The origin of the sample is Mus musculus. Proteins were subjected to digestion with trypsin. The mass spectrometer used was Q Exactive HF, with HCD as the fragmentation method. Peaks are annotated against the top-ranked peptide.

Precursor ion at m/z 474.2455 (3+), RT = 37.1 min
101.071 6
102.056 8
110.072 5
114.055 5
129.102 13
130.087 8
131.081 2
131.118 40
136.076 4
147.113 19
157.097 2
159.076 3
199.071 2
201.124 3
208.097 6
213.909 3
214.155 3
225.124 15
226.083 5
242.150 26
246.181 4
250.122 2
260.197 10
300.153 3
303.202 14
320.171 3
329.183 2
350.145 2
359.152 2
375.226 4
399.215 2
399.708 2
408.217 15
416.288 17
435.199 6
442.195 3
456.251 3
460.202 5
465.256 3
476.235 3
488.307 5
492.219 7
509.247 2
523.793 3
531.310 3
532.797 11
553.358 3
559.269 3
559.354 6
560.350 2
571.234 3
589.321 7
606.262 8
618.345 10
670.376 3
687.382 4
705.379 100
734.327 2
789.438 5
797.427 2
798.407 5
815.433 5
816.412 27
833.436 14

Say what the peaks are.
147.113 y1, 260.197 y2, 375.226 y3, 488.307 y4, 465.256 y8²⁺, 320.171 b2, 435.199 b3, 492.219 b4, 606.262 b5, 734.327 b6, 129.102 y1-H2O, 130.087 y1-NH3, 670.376 y6-NH3, 456.251 y8-H2O²⁺, 359.152 b6-NH3²⁺, 101.071 imm Q, 136.076 imm Y

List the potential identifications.
RYDGNQQALDLK
P(correct): 0.99

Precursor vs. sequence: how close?
m/z calculated: 474.2442. Resulting error: +2.8 ppm.

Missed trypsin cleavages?
The number of missed sites is 1: after R1.